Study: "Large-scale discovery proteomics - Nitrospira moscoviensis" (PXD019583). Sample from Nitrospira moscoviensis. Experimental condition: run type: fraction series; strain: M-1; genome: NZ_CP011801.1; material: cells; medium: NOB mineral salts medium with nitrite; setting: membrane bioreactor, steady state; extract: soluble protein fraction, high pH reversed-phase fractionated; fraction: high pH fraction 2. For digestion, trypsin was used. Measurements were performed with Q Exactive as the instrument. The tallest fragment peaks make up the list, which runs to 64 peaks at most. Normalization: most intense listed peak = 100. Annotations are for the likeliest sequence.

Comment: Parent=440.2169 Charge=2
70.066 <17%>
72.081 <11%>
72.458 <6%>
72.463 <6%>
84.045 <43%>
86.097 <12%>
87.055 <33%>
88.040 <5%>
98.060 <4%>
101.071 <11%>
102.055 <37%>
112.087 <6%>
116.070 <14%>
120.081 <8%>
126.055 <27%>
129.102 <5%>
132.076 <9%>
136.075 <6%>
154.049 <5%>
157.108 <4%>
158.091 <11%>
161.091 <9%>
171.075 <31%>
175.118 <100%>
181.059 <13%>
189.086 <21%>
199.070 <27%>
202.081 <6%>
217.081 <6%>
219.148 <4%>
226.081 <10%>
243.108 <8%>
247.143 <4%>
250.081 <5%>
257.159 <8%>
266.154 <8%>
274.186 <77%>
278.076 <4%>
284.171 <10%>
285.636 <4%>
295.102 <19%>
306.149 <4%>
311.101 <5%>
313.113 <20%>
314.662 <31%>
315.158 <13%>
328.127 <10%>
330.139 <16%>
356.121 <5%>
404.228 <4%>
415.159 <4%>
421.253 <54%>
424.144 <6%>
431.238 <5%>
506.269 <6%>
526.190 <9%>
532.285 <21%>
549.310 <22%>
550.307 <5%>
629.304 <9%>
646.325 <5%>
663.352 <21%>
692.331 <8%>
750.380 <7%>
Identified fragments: 175.118: y1, 274.186: y2, 421.253: y3, 84.045: E-H2O immonium, 102.055: a1, 87.055: N immonium, 199.070: b2-H2O, 549.310: y4, 663.352: y5, 532.285: y4-NH3, 189.086: a2, 313.113: b3-H2O, 330.139: internal-SNQ, 72.081: V immonium, 158.091: y1-NH3, 101.071: Q immonium, 243.108: internal-NQ, 120.081: F immonium, 257.159: y2-NH3, 750.380: y6, 202.081: internal-SN, 112.087: R-NH3 immonium, 217.081: b2, 646.325: y5-NH3, 157.108: y1-H2O, 404.228: y3-NH3, 219.148: internal-FV-CO, 247.143: internal-FV
Hits:
1. ESNQFVR [99%]
Mods: none | Elemental formula: C37H58N12O13 | Calculated monoisotopic mass: 878.4246 Da | Share of listed intensity explained: 63% | Backbone bonds with an ion: 6 of 6 | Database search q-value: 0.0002 | Taxon: Nitrospira moscoviensis | Order not shown by the fragments: none